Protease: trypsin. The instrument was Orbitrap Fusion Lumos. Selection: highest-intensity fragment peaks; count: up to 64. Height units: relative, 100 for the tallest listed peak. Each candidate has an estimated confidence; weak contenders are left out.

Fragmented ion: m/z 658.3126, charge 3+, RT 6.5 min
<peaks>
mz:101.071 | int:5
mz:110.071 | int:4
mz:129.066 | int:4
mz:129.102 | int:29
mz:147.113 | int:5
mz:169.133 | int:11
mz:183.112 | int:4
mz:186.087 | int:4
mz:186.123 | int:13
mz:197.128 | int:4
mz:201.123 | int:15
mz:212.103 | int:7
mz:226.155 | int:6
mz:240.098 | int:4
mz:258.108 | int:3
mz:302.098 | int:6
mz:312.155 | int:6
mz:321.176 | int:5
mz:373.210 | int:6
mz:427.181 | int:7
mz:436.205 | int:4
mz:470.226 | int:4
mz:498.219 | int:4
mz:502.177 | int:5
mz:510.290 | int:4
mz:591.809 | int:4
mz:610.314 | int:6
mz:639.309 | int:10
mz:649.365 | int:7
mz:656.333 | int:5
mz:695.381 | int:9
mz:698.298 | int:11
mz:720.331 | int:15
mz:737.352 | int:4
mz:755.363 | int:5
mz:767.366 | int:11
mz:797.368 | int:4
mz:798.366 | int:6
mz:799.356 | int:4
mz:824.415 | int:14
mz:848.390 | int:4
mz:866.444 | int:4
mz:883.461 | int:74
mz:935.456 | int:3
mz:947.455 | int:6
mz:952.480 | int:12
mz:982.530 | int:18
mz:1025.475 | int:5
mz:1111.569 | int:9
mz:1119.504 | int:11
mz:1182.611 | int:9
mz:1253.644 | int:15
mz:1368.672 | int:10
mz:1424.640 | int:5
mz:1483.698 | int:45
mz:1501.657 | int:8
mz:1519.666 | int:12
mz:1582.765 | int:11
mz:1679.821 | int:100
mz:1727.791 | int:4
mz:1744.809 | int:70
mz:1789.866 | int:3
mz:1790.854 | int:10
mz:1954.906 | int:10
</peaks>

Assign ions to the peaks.
y1 +K: 147.11
y3 +SS: 321.18
y4 +D: 436.21
y6 +HF: 720.33
y7 +Q: 848.39
y8 +V: 947.46
y10 +GD: 1119.50
y14: 1519.67
y16 +PK: 1744.81
b7: 755.36
y1-H2O: 129.10
y14-H2O: 1501.66
y16-NH3: 1727.79
b7-H2O: 737.35
a2: 201.12
EDG internal: 302.10
PKED internal: 470.23
Imm-Q: 101.07
Imm-H: 110.07

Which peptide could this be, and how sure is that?
EVPKEDGVGDVQHFDSSK
Certainty: confident
Likely interfering peptide: GKPNIGQEQPVDDAAEVPQREPEK/4 at m/z 658.58, with b2 186.12, y3 373.21, b7 695.38, y7 883.46, b9 952.48, y8 982.53, y9 1111.57, y10 1182.61, y11 1253.64, y12 1368.67, y13 1483.70, y14 1582.77, y15 1679.82